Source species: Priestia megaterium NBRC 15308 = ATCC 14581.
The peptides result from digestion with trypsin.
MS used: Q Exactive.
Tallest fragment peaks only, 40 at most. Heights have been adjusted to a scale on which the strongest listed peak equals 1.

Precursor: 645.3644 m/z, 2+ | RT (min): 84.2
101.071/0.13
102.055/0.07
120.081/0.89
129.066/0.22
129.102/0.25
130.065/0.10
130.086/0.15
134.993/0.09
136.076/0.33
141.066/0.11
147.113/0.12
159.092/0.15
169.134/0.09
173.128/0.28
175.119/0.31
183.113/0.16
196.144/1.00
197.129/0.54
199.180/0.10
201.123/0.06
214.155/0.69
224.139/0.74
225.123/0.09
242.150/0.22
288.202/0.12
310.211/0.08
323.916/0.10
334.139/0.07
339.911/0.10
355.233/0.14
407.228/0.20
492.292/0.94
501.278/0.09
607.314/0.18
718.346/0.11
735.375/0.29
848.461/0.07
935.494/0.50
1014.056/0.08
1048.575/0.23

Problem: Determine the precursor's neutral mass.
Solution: M = (m/z − 1.00728) × 2 = 1288.714 Da.

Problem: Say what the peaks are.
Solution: 175.119 (y1); 288.202 (y2); 492.292 (y4); 607.314 (y5); 735.375 (y6); 848.461 (y7); 935.494 (y8); 1048.575 (y9); 242.150 (b2); 355.233 (b3); 718.346 (y6-NH3); 224.139 (b2-H2O); 225.123 (b2-NH3); 101.071 (a1); 214.155 (a2); 173.128 (internal-IS-CO); 183.113 (internal-IS-H2O); 201.123 (internal-IS); 120.081 (immonium F)

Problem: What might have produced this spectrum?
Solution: QLISLQDGFIR (99%)

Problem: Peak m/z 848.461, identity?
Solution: The ion y7 gives the peak at m/z 848.461; it corresponds to the last 7 residues (LQDGFIR), charge 1+.

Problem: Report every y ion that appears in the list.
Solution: y1, y2, y4, y5, y6, y7, y8 and y9.